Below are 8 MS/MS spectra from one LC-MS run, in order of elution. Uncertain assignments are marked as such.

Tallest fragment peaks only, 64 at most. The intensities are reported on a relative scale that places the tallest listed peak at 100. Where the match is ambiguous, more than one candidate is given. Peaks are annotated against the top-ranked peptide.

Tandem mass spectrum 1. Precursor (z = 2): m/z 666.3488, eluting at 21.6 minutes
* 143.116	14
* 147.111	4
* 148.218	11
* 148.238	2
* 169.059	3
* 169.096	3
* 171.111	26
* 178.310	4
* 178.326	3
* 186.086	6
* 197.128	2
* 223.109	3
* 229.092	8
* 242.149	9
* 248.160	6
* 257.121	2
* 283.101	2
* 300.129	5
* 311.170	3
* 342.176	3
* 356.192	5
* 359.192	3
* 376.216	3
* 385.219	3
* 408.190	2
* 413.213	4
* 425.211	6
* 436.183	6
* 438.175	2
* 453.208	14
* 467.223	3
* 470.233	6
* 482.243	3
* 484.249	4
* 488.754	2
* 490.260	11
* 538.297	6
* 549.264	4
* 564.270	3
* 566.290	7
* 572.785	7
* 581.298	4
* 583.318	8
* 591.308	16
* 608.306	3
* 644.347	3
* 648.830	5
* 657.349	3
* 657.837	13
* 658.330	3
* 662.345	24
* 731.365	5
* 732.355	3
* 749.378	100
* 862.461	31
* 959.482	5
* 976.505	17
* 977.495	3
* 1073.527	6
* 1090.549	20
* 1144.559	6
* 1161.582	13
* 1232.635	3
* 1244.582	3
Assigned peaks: no ion series assigned
Proposed peptides: unidentified
Neutral mass: 1330.683 Da

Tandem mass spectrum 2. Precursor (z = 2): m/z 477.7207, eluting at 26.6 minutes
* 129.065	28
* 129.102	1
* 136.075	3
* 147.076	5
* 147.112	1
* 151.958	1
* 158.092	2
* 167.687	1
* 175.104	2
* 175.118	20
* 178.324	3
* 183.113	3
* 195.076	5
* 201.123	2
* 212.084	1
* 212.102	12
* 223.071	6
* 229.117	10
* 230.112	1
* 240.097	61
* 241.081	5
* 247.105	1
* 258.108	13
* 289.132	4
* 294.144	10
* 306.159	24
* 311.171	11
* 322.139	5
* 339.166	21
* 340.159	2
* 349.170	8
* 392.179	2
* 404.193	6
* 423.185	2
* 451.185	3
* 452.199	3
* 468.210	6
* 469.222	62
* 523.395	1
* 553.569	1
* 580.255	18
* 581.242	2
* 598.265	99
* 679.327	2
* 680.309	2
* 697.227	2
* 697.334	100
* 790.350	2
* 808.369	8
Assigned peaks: immonium Y (136.075) | y1-17 (158.092) | y1 (175.118) | internal VE-28 (201.123) | internal VE (229.117) | a2 (230.112) | b2-18 (240.097) | b2-17 (241.081) | b2 (258.108) | y2-17 (289.132) | y2 (306.159) | b3-18 (339.166) | y5^2+ (349.170) | internal VEY (392.179) | y6-18^2+ (404.193) | y3-17 (452.199) | b4-18 (468.210) | y3 (469.222) | y4-18 (580.255) | y4-17 (581.242) | y4 (598.265) | y5-18 (679.327) | y5-17 (680.309) | y5 (697.334) | y6-17 (808.369)
Proposed peptides:
  EQVEYMR: good
Theoretical neutral mass: 953.4277 Da | Neutral mass: 953.427 Da

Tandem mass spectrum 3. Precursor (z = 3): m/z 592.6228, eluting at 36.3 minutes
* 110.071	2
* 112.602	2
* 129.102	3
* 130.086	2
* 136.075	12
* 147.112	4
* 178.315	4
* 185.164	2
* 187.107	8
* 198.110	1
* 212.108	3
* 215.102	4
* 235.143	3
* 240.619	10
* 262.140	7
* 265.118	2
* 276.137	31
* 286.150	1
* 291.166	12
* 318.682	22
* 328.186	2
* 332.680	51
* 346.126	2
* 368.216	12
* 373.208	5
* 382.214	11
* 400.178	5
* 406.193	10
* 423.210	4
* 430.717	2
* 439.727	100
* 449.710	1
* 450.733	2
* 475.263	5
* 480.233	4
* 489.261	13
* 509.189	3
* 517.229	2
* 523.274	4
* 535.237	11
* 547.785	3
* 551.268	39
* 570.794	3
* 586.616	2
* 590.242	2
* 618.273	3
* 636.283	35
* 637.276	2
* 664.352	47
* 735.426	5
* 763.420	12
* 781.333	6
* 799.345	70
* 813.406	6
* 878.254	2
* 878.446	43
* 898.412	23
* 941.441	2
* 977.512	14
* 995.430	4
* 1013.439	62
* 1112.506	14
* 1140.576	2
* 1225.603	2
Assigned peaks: immonium H (110.071) | y1-18 (129.102) | y1-17 (130.086) | immonium Y (136.075) | y1 (147.112) | internal VD-28 (187.107) | b3^2+ (212.108) | internal VD (215.102) | b4^2+ (240.619) | internal YT (265.118) | b5^2+ (276.137) | b2 (286.150) | y3 (291.166) | internal LVD (328.186) | b6^2+ (332.680) | internal TED (346.126) | b7-18^2+ (373.208) | b7^2+ (382.214) | y7^2+ (400.178) | y4 (406.193) | b3 (423.210) | b8-18^2+ (430.717) | b8^2+ (439.727) | y8^2+ (449.710) | b4 (480.233) | b9^2+ (489.261) | internal YTED (509.189) | y5-18 (517.229) | a5 (523.274) | y5 (535.237) | b5 (551.268) | b10^2+ (570.794) | prec-18^3+ (586.616) | y6-18 (618.273) | y6 (636.283) | b6 (664.352) | a7 (735.426) | b7 (763.420) | y7-18 (781.333) | y7 (799.345) | b8 (878.446) | y8 (898.412) | b9 (977.512) | y9-18 (995.430) | y9 (1013.439) | y10 (1112.506) | b10 (1140.576) | y11 (1225.603)
Proposed peptides:
  REHGALVDVYTEDGSK: firm
Theoretical neutral mass: 1774.8486 Da | Neutral mass: 1774.847 Da

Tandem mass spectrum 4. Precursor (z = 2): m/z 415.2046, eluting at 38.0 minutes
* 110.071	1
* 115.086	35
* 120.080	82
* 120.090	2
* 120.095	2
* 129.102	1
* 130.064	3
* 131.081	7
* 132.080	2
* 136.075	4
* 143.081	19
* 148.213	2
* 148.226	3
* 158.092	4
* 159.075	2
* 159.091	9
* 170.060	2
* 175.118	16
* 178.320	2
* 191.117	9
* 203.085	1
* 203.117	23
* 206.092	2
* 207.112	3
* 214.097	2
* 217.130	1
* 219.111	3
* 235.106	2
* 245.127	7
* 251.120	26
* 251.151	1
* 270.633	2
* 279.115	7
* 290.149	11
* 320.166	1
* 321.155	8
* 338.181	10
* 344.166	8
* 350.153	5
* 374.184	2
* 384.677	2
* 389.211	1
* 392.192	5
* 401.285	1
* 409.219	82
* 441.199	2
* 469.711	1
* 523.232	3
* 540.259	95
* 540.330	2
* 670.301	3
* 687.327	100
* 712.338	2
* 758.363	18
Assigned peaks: a2 (115.086) | immonium F (120.080) | immonium Y (136.075) | b2 (143.081) | y1-17 (158.092) | y1 (175.118) | internal AF-28 (191.117) | internal MA (203.085) | internal AY-28 (207.112) | internal AF (219.111) | internal AY (235.106) | internal FM-28 (251.120) | y4^2+ (270.633) | internal FM (279.115) | b3 (290.149) | y2-17 (321.155) | y2 (338.181) | y5^2+ (344.166) | internal AFM (350.153) | y3-17 (392.192) | y3 (409.219) | y4-17 (523.232) | y4 (540.259) | y5-17 (670.301) | y5 (687.327) | y6 (758.363)
Proposed peptides:
  AAFMAYR: good
Theoretical neutral mass: 828.3952 Da | Neutral mass: 828.395 Da

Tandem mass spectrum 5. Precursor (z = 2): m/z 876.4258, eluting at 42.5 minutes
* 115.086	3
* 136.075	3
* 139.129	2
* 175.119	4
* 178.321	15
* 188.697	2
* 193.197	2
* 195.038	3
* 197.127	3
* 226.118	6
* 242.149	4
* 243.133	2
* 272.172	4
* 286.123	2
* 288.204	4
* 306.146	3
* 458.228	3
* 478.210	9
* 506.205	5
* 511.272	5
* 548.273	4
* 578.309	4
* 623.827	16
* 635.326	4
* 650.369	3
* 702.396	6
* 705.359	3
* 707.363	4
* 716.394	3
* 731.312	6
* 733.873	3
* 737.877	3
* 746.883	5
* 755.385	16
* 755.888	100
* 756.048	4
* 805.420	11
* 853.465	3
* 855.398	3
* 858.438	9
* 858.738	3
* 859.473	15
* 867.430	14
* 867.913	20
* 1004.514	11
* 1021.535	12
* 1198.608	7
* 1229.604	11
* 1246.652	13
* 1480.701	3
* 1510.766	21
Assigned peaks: immonium Y (136.075) | y1 (175.119) | y2 (272.172) | b3 (286.123) | a5 (478.210) | b5 (506.205) | y10^2+ (511.272) | y12^2+ (623.827) | y13^2+ (705.359) | b7 (731.312) | y14^2+ (733.873) | prec-18^2+ (867.430) | prec-17^2+ (867.913) | y10-17 (1004.514) | y10 (1021.535) | y12-17 (1229.604) | y12 (1246.652) | b15 (1480.701)
Proposed peptides:
  GPMGYPQPGPGGMPRPR: good
Theoretical neutral mass: 1750.8396 Da | Neutral mass: 1750.837 Da

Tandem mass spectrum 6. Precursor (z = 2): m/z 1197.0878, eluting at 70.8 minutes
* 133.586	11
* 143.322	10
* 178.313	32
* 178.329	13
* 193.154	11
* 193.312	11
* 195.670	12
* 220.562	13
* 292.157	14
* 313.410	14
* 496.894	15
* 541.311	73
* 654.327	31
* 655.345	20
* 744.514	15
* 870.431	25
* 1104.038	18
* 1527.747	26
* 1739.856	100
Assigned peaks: y5 (541.311) | b5 (654.327) | y6 (655.345) | y17^2+ (870.431) | y21^2+ (1104.038) | y15 (1527.747) | y17 (1739.856)
Proposed peptides:
  WPELQPDGGETNLSTLNPPATR: tentative
Neutral mass: 2392.161 Da

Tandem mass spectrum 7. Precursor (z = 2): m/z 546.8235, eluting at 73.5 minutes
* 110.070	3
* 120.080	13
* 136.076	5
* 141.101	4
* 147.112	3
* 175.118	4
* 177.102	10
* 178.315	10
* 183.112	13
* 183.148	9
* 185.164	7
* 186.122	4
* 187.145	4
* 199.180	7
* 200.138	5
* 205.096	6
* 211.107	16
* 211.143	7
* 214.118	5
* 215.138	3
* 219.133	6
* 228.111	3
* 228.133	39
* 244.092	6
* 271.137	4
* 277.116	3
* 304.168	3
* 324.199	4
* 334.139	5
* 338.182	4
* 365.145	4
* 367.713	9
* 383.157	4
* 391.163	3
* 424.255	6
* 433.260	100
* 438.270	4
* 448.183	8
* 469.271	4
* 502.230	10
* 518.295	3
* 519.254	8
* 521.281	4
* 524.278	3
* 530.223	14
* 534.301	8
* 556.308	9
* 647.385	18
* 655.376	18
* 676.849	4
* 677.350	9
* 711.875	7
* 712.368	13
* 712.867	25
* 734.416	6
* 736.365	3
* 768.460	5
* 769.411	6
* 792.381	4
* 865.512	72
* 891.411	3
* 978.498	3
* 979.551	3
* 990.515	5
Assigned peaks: no ion series assigned
Proposed peptides: no peptide assigned
Neutral mass: 1091.632 Da

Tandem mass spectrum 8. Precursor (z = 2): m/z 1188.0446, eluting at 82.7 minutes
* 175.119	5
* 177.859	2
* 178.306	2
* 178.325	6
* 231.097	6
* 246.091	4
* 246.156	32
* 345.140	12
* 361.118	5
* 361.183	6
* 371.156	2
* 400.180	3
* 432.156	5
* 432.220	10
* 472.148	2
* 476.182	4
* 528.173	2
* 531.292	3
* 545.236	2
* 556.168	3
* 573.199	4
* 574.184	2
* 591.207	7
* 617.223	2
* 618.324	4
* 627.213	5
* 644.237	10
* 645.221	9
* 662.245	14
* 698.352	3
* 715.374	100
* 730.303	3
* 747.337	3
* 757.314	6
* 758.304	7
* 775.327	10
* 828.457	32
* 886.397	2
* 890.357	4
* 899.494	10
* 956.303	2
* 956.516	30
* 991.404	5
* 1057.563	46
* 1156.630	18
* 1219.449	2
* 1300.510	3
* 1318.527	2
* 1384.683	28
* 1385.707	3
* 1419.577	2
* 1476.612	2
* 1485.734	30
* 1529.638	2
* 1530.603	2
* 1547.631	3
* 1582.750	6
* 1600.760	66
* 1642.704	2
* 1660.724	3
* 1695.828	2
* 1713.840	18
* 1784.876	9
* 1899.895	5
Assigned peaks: y1 (175.119) | b2 (231.097) | internal NM (246.091) | y2 (246.156) | b3 (345.140) | internal NMD (361.118) | y3 (361.183) | internal NMDA (432.156) | y4 (432.220) | b4 (476.182) | y5 (531.292) | b5-18 (573.199) | b5-17 (574.184) | b5 (591.207) | y6 (618.324) | b6-18 (644.237) | b6-17 (645.221) | b6 (662.245) | y7-17 (698.352) | y7 (715.374) | a7 (747.337) | b7-18 (757.314) | b7-17 (758.304) | b7 (775.327) | y8 (828.457) | b8 (890.357) | y9 (899.494) | y10 (956.516) | b9 (991.404) | y11 (1057.563) | y12 (1156.630) | b10 (1219.449) | b11-18 (1300.510) | b11 (1318.527) | y13 (1384.683) | b12 (1419.577) | y14 (1485.734) | b14-17 (1530.603) | b14 (1547.631) | y15-18 (1582.750) | y15 (1600.760) | b15-18 (1642.704) | b15 (1660.724) | y16-18 (1695.828) | y16 (1713.840) | y17 (1784.876) | y18 (1899.895)
Proposed peptides:
  TENMDAIDTC[+125.0477]VTGALPSVADAR: firm
Theoretical neutral mass: 2374.0781 Da | Neutral mass: 2374.075 Da

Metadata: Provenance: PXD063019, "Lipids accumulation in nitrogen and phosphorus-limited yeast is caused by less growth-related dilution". Species listed for the study: Yarrowia lipolytica and Rhodotorula toruloides. Sample details: strain: IFO0880; material: cells; method: label-free data-dependent acquisition, Orbitrap Fusion Lumos. Digested with trypsin. Precursors were fragmented using HCD.